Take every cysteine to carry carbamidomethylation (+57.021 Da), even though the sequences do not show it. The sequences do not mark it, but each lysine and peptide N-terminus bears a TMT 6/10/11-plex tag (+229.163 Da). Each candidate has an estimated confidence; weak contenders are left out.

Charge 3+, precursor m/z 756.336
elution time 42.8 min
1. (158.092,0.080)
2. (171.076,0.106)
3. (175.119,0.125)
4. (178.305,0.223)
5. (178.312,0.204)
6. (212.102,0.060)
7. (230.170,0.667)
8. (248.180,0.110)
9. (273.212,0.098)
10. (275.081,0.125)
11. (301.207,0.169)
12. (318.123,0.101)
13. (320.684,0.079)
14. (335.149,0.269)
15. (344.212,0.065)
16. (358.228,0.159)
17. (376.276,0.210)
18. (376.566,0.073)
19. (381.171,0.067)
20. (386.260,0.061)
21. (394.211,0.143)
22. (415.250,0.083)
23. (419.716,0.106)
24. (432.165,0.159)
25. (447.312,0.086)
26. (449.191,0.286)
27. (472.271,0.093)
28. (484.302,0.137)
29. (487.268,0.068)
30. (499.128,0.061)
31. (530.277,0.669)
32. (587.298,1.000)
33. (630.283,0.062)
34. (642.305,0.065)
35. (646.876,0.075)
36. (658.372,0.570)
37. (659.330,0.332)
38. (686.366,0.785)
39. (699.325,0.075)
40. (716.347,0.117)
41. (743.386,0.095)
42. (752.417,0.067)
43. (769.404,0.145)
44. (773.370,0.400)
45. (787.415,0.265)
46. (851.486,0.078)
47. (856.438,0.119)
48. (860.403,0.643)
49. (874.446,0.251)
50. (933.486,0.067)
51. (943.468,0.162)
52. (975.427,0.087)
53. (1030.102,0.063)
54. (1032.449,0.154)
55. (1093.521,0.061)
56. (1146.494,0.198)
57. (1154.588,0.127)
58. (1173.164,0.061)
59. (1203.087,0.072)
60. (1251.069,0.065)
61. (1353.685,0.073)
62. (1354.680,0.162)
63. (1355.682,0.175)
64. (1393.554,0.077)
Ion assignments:
175.12 y_1
335.15 y_2
449.19 y_3
659.33 y_5
716.35 y_6
773.37 y_7
860.40 y_8
975.43 y_9
1032.45 y_10
1146.49 y_11
1393.55 y_13
301.21 b_1
358.23 b_2
415.25 b_3
530.28 b_4
587.30 b_5
686.37 b_6
787.42 b_7
874.45 b_8
158.09 y_1-NH3
318.12 y_2-NH3
432.17 y_3-NH3
642.31 y_5-NH3
699.33 y_6-NH3
769.40 b_7-H2O
856.44 b_8-H2O
943.47 b_9-H2O
273.21 a_1
658.37 a_6
212.10 int. GGP
275.08 int. CN
230.17 tag ion
First choice: AGGDGVTSSCNGDSGGPLNCR (confident, 99%)
PTMs: only the fixed ones | Calculated mass: 2265.9905 Da | Bonds covered: 18 of 20 | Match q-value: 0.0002 | Source protein: Chymotrypsin-like elastase family member 2A (Cela2a, P05208) | Protein's organism: Mus musculus | Precursor neutral mass: 2265.986 Da | Cleavage: one end was not made by the enzyme | Order not shown by the fragments: S9-C10, P17-L18

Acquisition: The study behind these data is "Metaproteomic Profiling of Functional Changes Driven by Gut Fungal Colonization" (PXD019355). The sample was obtained from Mus musculus. The sample: material: jejunal tissue. For digestion, trypsin was used. Which instrument and fragmentation? Orbitrap Fusion Lumos and HCD.